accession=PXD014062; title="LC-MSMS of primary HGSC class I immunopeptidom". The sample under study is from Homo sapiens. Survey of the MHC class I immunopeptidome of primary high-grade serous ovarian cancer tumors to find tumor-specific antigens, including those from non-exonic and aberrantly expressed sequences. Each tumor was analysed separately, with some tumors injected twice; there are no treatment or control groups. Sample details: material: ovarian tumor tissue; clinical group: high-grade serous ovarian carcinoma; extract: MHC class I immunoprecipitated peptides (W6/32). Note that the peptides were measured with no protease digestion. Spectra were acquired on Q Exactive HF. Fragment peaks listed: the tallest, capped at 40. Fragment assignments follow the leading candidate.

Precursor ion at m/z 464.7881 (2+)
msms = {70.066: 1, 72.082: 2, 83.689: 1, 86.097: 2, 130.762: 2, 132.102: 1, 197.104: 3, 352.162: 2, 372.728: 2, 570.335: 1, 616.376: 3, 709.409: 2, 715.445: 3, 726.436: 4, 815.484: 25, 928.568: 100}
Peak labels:
  132.102 y1
  815.484 y8
  570.335 b6
  726.436 b7
  709.409 b7-NH3
  928.568 precursor
  86.097 L/I immonium
Ranked matches:
* LRSAAARAL: 55%
* LTARQRAL: 40%
The evidence is split between these peptides.
Observed mass: 927.562 Da